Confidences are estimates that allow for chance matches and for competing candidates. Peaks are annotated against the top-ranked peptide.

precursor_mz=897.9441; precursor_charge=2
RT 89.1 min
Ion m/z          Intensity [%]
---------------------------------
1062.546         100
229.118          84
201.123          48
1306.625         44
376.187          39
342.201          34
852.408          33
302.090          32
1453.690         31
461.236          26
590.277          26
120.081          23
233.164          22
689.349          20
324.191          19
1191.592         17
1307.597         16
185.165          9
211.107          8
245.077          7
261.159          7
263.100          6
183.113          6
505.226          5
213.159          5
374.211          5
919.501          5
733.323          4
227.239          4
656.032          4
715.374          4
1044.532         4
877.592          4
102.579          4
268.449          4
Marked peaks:
- 120.08: F immonium
- 185.17: int. VL-CO
- 201.12: a2+
- 211.11: b2-H2O+
- 213.16: int. VL
- 229.12: b2+
- 233.16: int. LF-CO
- 245.08: int. DE
- 261.16: int. LF
- 263.10: int. FD
- 324.19: b3-H2O+
- 342.20: b3+
- 374.21: int. PIY
- 376.19: int. LFD
- 461.24: y4+
- 505.23: int. LFDE
- 590.28: y5+
- 689.35: y6+
- 852.41: y7+
- 1044.53: y9-H2O+
- 1062.55: y9+
- 1191.59: y10+
- 1306.63: y11+
- 1453.69: y12+
Ranking:
1) EVLFDEPIYVEGEQK - 99%
Formula: C82H123N17O28; Calculated mass: 1793.8723 Da; Precursor mass error: +0.7 ppm; Bond coverage: 9 of 14; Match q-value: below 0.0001

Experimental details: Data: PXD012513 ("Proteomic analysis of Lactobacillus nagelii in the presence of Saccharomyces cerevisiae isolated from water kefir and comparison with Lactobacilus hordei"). Experimental condition: organism: Liquorilactobacillus hordei; strain: TMW 1.1822; material: whole culture cells; treatment: none (single culture); time: 10 hour; medium: water kefir medium. Protein cleavage by trypsin. Mass spectrometer Q Exactive HF, fragmentation HCD.